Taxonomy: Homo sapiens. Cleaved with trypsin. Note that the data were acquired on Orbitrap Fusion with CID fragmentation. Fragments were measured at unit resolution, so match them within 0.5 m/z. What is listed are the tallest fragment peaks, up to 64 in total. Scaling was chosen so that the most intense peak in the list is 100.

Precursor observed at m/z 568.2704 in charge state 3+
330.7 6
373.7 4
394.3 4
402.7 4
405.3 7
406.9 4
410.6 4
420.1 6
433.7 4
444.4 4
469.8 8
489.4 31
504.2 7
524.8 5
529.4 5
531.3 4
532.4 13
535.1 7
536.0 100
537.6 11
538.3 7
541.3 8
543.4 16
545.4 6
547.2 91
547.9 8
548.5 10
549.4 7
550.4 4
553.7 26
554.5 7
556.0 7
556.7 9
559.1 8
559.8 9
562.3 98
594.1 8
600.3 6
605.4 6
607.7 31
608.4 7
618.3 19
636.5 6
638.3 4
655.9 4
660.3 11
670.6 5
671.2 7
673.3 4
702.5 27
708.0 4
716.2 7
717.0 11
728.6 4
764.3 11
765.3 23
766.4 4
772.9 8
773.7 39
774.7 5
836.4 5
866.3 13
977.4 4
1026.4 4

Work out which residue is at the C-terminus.
Arginine (R)

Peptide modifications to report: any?
Yes, record a TMT 6/10/11-plex tag on the N-terminus, carbamidomethylation on C4 and carbamidomethylation on C9.

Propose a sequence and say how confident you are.
(+229.16)-RYQC(+57.02)TFEGC(+57.02)PR
Reliability: 0.99
Alternatives: none found

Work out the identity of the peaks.
y4 (489.4), y5 (618.3), y6 (765.3), y7 (866.3), y7++ (433.7), y8 (1026.4), b5++ (469.8), b6++ (543.4), b7++ (607.7), b2-H2O (531.3), b2-NH3 (532.4), b3-NH3 (660.3), precursor-H2O+++ (562.3), y6 iso1 (766.4)

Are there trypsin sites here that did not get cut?
Missed sites: 1, after R1.